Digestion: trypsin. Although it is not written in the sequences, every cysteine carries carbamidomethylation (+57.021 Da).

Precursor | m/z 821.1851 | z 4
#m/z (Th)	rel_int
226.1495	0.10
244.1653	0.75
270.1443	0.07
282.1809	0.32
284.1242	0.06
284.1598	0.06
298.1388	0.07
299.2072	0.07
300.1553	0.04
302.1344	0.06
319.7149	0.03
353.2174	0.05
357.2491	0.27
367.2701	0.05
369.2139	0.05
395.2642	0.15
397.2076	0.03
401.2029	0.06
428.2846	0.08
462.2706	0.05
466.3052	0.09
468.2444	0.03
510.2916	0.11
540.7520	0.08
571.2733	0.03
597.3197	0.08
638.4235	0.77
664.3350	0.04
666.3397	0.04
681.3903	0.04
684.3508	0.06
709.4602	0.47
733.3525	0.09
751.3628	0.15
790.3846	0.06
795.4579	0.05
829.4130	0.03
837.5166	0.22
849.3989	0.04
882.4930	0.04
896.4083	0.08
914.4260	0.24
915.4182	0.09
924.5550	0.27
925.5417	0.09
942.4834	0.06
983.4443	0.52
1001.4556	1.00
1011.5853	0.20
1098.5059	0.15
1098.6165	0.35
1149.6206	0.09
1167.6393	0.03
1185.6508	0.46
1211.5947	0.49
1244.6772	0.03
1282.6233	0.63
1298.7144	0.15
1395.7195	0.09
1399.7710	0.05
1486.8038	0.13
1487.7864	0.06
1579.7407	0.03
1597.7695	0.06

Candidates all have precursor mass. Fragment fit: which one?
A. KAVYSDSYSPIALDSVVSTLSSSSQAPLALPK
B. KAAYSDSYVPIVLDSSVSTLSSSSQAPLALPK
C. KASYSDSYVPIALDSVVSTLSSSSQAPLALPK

Candidate A.

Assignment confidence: 0.99
Ions assigned:
1001.46: b9
638.42: y6
244.17: y2
1282.62: b12
983.44: b9-H2O
1211.59: b11
709.46: y7
1185.65: y12
1098.62: y11
282.18: b3-NH3
924.56: y9
357.25: y3
914.43: b8
837.52: y8
1011.59: y10
395.26: internal PIAL
1098.51: b10
751.36: b7
1298.71: y13
1486.80: y15
510.29: internal PIALD
1395.72: b13
733.35: b7-H2O
540.75: b10-H2O++
597.32: internal PIALDS
428.28: y4
896.41: b8-H2O
299.21: b3
790.38: b15-H2O++
1597.77: b15
302.13: internal DSV
401.20: internal DSVV
284.12: internal DSV-H2O
462.27: b4
353.22: internal APLA
369.21: internal SPIA
1399.77: y14
300.16: internal ALD
664.34: b6
1167.64: y12-H2O
319.71: y6++